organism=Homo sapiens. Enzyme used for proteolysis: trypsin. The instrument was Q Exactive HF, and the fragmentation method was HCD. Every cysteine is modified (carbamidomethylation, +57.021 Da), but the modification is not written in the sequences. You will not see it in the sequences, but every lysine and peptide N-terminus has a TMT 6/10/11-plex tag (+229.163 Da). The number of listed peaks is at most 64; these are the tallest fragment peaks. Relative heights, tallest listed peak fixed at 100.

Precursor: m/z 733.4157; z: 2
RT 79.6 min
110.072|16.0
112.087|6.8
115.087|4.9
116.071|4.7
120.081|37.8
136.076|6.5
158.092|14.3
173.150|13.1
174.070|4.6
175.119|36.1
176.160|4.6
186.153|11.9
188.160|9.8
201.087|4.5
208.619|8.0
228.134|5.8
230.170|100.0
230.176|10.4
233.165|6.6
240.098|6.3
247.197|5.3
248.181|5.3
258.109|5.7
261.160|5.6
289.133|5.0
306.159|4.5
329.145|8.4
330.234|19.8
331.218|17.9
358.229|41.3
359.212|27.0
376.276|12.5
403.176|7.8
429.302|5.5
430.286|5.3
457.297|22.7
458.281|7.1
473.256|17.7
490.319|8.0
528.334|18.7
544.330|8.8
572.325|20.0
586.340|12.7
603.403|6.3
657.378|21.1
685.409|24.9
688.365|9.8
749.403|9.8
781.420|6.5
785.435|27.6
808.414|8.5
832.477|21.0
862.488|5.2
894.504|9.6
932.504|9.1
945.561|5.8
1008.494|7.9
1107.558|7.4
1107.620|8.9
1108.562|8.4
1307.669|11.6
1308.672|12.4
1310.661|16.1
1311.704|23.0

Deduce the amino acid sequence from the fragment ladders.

The precursor at m/z 733.4157, charge 2+, has a neutral mass of 1464.817 Da.

y-ion ladder, read starting at the C-terminus, from H2O plus a proton (19.018):
y1 175.119: +156.101 = R
y? 781.420: +606.301 = a gap, left open
y? 894.504: +113.084 = L/I
y? 1107.620: +213.116 = a gap (could be G + R, or N + V, in either order)
From the last y ion to the whole peptide (MH+): 358.20 = E with the terminal +229.16

b series, N-terminal end first, starting from the mass of a proton (1.007):
b1 359.212: +358.205 = E with the terminal +229.16
b2 473.256: +114.044 = N
b3 572.325: +99.069 = V
b4 685.409: +113.084 = L/I
b5 832.477: +147.068 = F
b6 945.561: +113.084 = L/I

Across the two ladders, b 945.561 to the complement of y 175.119: 346.15 = a gap, left open

These steps get as far as ENVLFL<gap 346.15>R, leaving the gaps open. Each L may be isoleucine.

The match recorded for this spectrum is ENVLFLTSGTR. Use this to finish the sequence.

The gap of 346.15 is TSGT, calculated 346.149.
Peptide mass: 1464.814 Da (calculated).

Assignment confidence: confident
Marked peaks: 175.119 is y1; 781.420 is y7; 894.504 is y8; 1107.620 is y10; 359.212 is b1; 473.256 is b2; 572.325 is b3; 685.409 is b4; 832.477 is b5; 945.561 is b6; 158.092 is y1-NH3; 331.218 is a1; 544.330 is a3; 112.087 is immonium R-NH3; 120.081 is immonium F; 230.170 is whole tag
Probably mixed in: QVAEQFLNMR (2+, m/z 732.90): 306.159 is y2; 457.297 is b2; 528.334 is b3; 657.378 is b4; 785.435 is b5; 808.414 is y6; 932.504 is b6; 1008.494 is y8; 1107.558 is y9